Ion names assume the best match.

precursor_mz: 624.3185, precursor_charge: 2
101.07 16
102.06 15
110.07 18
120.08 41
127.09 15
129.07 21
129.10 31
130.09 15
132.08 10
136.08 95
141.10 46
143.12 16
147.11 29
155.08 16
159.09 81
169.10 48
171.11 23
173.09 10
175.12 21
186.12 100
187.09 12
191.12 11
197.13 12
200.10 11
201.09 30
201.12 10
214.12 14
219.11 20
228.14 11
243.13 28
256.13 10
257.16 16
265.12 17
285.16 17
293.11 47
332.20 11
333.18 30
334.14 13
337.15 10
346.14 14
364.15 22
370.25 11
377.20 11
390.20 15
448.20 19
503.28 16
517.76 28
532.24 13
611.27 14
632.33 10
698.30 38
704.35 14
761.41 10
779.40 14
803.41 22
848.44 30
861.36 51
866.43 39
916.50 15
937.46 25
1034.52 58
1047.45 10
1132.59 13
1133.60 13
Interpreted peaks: 147.11 = y1+ +K, 390.20 = y3+ +NE, 503.28 = y4+ +L, 632.33 = y5+ +E, 779.40 = y6+ +F, 866.43 = y7+ +S, 937.46 = y8+ +A, 1034.52 = y9+ +P, 517.76 = y9++, 1133.60 = y10+ +V, 214.12 = b2+ +NV, 129.10 = y1-H2O+, 130.09 = y1-NH3+, 186.12 = a2+, 256.13 = PAS internal, 346.14 = SFE-H2O internal, 364.15 = SFE internal, 532.24 = PASFE internal, 102.06 = immonium E, 120.08 = immonium F
First choice: NVPASFELNEK
How sure: confident, 99%
Modifications: none
Formula: C55H86N14O19
Monoisotopic mass: 1246.6194 Da
Explained intensity: 34%
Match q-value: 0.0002
Residues whose order the peaks leave open: N9-E10

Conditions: Peptides were generated by digestion with trypsin. Instrument of acquisition: Q Exactive.